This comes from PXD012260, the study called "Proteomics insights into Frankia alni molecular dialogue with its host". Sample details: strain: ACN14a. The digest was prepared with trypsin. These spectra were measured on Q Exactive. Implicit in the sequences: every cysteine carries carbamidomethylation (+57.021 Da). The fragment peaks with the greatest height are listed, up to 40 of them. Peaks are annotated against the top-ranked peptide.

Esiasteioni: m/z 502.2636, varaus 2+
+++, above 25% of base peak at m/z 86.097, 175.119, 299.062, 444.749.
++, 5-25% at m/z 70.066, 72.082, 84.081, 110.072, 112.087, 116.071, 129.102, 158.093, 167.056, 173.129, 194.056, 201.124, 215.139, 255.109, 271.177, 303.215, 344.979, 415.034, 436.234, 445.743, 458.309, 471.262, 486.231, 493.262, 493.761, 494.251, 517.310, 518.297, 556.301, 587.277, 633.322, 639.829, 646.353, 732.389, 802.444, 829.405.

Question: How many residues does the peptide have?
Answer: Length: 8 residues.

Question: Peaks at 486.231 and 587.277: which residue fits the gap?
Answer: Gap: 101.046 | Match: threonine (T) | Residue mass: 101.048

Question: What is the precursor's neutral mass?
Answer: 1002.513 Da, which is the difference m/z − 1.00728 multiplied by 2.

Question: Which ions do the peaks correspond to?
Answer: {"72.082": "imm(V)", "86.097": "imm(L/I)", "112.087": "imm(R-NH3)", "158.093": "y1-NH3", "175.119": "y1", "215.139": "internal TL", "255.109": "b2-NH3", "436.234": "y7-NH3 2+", "444.749": "y7 2+", "486.231": "b4", "493.262": "precursor-H2O 2+", "493.761": "precursor-H2O 2+ isotope", "518.297": "y4", "587.277": "b5", "633.322": "y5", "732.389": "y6", "829.405": "b7"}

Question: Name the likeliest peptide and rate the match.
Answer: DRVDTLER (prob. 99%)